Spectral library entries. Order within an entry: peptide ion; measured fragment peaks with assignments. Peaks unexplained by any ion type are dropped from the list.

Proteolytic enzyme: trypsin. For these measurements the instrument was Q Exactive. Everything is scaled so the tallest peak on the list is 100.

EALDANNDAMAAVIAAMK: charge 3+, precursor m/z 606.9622
1045.424,7 "b10"
976.532,15 "y10"
914.390,28 "b9"
905.497,44 "y9"
897.362,19 "b9-NH3"
896.371,9 "b9-H2O"
843.348,19 "b8"
826.321,11 "b8-NH3"
825.341,11 "b8-H2O"
774.456,100 "y8"
703.420,76 "y7"
632.382,55 "y6"
533.313,57 "y5"
500.237,8 "b5"
482.225,14 "b5-H2O"
429.199,8 "b4"
420.229,47 "y4"
415.159,11 "internal DANN"
411.188,23 "b4-H2O"
355.235,19 "internal AAVI"
349.191,27 "y3"
344.120,10 "internal NND"
301.116,7 "internal DAN"
296.161,18 "b3-H2O"
284.197,10 "internal AVI"
278.153,21 "y2"
274.123,9 "internal AMA"
256.167,9 "internal IAA"
242.150,10 "internal AAV"
230.078,9 "internal ND"
229.119,7 "internal LD"
203.085,11 "internal AM"
201.087,21 "b2"
183.077,12 "b2-H2O"
175.091,14 "internal AM-CO"
173.093,11 "a2"
147.113,19 "y1"
130.086,8 "y1-NH3"
129.103,20 "y1-H2O"
Confidence: secure, 99%

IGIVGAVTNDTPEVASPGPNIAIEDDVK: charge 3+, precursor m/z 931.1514
1425.740,11 "y14"
1354.693,17 "y13"
1267.658,100 "b13"
1170.597,19 "y11"
1113.584,14 "y10"
1041.568,29 "b11"
926.475,6 "y18^2"
867.444,5 "y17-NH3^2"
789.403,18 "y7"
718.371,5 "y6"
677.854,14 "y13^2"
634.331,64 "y12^2"
610.394,6 "b7"
605.280,6 "y5"
557.296,6 "y10^2"
511.327,5 "b6"
479.267,5 "internal PGPNI"
476.239,4 "y4"
397.212,4 "internal PEVA"
326.174,5 "internal PEV"
284.198,14 "b3"
246.183,14 "y2"
227.103,15 "internal PE"
213.161,3 "internal IV"
212.104,4 "internal PN"
Confidence: secure, 99%

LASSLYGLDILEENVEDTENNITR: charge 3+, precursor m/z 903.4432
1675.798,3 "y14"
1562.696,12 "y13"
1545.673,3 "y13-NH3"
1434.663,8 "y12 isotope"
1433.668,7 "y12"
1416.629,4 "y12-NH3"
1404.715,3 "b13"
1304.630,15 "y11"
1287.592,3 "y11-NH3"
1275.701,3 "b12"
1190.566,12 "y10"
1128.618,4 "b11-H2O"
1091.499,100 "y9"
1073.485,19 "y9-H2O"
1033.560,14 "b10"
1015.560,7 "b10-H2O"
962.455,47 "y8"
945.425,4 "y8-NH3"
920.477,21 "b9"
847.427,32 "y7"
830.406,4 "y7-NH3"
805.442,3 "b8"
746.386,18 "y6"
635.346,7 "b6"
617.339,21 "y5"
607.347,3 "a6"
599.324,3 "y5-H2O"
503.295,9 "y4"
486.217,3 "internal LEEN"
472.277,9 "b5"
449.206,7 "internal YGLD"
444.283,3 "a5"
389.252,8 "y3"
373.138,3 "internal EEN"
355.125,3 "internal EEN-H2O"
341.184,10 "b4-H2O"
276.167,22 "y2"
272.162,3 "b3"
259.092,3 "internal EE"
244.093,4 "internal EN"
243.134,4 "internal LE"
241.082,3 "internal EE-H2O"
229.119,8 "internal LD"
226.083,3 "internal EN-H2O"
215.140,3 "internal IT"
201.124,8 "internal SL"
186.123,4 "y3-H2O^2"
Confidence: secure, 99%

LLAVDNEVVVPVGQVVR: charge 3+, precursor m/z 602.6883
953.532,3 "b9"
952.594,12 "y9"
854.471,10 "b8"
853.534,8 "y8"
837.445,3 "b8-NH3"
754.460,100 "y7"
738.366,3 "b7-NH3"
657.411,10 "y6"
558.339,24 "y5"
458.190,2 "internal VDNE"
377.735,31 "y7^2"
298.214,3 "b3"
227.177,9 "b2"
199.181,12 "a2"
197.129,9 "internal VP"
185.129,10 "internal LA"
175.119,7 "y1"
169.134,8 "internal VP-CO"
157.135,14 "internal LA-CO"
Confidence: secure, 99%

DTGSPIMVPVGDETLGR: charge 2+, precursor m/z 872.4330
1383.738,16 "y13"
1286.682,3 "y12"
1173.599,19 "y11"
1042.558,17 "y10"
943.489,100 "y9"
925.478,1 "y9-H2O"
846.436,2 "y8"
801.385,4 "b8"
783.375,4 "b8-H2O"
747.366,5 "y7"
702.317,4 "b7"
692.372,3 "y13^2"
690.345,1 "y6"
684.304,4 "b7-H2O"
575.317,6 "y5"
571.275,5 "b6"
553.265,3 "b6-H2O"
472.249,2 "y9^2"
458.189,3 "b5"
446.273,2 "y4"
441.255,8 "internal PIMV"
440.179,2 "b5-H2O"
361.137,6 "b4"
355.199,1 "internal GSPI"
343.127,3 "b4-H2O"
342.186,15 "internal PIM"
333.142,1 "a4"
298.177,1 "internal SPI"
274.105,2 "b3"
256.094,5 "b3-H2O"
232.142,2 "y2"
217.083,5 "b2"
211.145,10 "internal PI"
199.072,2 "b2-H2O"
189.088,2 "a2"
183.150,9 "internal PI-CO"
175.119,1 "y1"
Confidence: secure, 99%